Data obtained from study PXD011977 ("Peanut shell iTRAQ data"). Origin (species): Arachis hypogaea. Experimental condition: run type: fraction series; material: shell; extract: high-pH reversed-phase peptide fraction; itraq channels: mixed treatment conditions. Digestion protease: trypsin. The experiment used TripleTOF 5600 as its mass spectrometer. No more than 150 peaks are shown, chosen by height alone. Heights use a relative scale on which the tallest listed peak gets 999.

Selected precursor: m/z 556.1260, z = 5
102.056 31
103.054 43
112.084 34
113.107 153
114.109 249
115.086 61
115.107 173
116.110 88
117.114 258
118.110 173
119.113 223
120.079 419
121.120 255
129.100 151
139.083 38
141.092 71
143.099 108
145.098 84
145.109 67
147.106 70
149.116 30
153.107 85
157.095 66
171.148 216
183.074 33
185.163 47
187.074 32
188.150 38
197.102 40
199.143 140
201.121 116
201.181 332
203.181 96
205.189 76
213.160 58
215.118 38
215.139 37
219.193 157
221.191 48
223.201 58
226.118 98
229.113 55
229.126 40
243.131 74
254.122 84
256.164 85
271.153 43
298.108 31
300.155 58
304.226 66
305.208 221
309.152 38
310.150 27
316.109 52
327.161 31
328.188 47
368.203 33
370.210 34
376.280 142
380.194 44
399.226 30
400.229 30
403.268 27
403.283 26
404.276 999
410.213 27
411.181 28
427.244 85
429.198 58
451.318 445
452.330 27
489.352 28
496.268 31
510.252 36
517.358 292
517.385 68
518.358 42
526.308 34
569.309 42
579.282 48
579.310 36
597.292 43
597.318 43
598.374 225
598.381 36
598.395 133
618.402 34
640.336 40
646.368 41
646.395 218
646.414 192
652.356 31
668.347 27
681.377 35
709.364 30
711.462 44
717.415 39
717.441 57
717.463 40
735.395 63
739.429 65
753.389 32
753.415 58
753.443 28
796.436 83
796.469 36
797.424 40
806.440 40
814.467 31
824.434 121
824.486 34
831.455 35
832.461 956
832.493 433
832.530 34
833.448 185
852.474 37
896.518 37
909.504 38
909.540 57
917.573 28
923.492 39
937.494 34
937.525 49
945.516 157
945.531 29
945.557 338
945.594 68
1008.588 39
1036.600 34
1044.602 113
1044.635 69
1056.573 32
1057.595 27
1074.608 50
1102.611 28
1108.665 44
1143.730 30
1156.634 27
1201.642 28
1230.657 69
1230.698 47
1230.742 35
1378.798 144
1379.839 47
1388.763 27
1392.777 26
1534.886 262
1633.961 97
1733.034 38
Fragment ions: 451.32 y1 +K(itraq8), 598.38 y2 +F, 711.46 y3 +L, 1108.67 y7, 1378.80 y10 +GGR, 739.43 y11^2 +V, 1534.89 y12 +G, 1633.96 y13 +V, 1733.03 y14 +V, 404.28 b1 +(itraq8)-V, 517.36 b2 +L, 646.41 b3 +E, 717.44 b4 +A, 832.46 b5 +D, 945.56 b6 +I, 1044.64 b7 +V, 681.38 y10-NH3^2, 1057.60 y18-NH3^2, 814.47 b5-H2O, 376.28 a1, 489.35 a2, 618.40 a3, 256.16 int. VVG, 271.15 int. GGR, 300.16 int. ADI, 309.15 int. PQT-H2O, 316.11 int. EAD, 327.16 int. PQT, 328.19 int. DIV, 368.20 int. GGRP, 399.23 int. ADIV, 429.20 int. LEAD, 102.06 immonium E, 112.08 immonium R-NH3, 305.21 tag ion, 113.11 tag reporter, 114.11 tag reporter, 115.11 tag reporter, 116.11 tag reporter, 117.11 tag reporter, 118.11 tag reporter, 119.11 tag reporter, 121.12 tag reporter, 518.36 b2 M+1
Candidates: {"(itraq8)-VLEADIVVVGVGGRPQTALFK(itraq8)": 0.99}
Modifications: an iTRAQ 8-plex tag on the N-terminus and an iTRAQ 8-plex tag on K21
Formula: C113[13C]14H214N32[15N]2O34
Explained intensity: 48%
Cleavages seen: 15 of 20
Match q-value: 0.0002
Species: Arachis hypogaea
Observed mass: 2775.594 Da